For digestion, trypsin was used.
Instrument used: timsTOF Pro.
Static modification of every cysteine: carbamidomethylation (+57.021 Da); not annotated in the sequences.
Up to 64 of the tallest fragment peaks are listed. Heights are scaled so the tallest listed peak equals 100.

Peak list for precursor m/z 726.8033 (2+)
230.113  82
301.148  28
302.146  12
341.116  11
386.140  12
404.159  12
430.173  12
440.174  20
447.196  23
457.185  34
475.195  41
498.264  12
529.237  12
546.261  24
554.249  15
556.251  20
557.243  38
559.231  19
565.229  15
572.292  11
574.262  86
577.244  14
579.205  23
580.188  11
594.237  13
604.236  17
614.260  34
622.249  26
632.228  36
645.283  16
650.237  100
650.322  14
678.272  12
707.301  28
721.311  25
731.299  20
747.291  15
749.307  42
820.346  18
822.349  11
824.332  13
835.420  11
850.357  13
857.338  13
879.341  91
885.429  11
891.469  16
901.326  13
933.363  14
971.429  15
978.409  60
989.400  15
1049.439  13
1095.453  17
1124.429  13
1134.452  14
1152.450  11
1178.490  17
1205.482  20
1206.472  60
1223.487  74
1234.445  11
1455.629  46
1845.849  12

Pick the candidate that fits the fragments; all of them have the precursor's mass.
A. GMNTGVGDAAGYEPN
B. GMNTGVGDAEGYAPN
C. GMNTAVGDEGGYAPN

GMNTAVGDEGGYAPN, option C. The matched b and y ions number 5 for A, 8 for B and 12 for C.

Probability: 99%
Interpreted peaks: 230.113 y2; 301.148 y3; 386.140 b4-H2O; 404.159 b4; 447.196 y4-NH3; 457.185 b5-H2O; 475.195 b5; 556.251 b6-H2O; 557.243 b6-NH3; 574.262 b6; 614.260 b7-NH3; 707.301 y7; 857.338 b9-H2O; 879.341 y9; 978.409 y10; 989.400 b11; 1049.439 y11; 1134.452 b12-H2O; 1152.450 b12; 1205.482 b13-H2O; 1206.472 b13-NH3; 1223.487 b13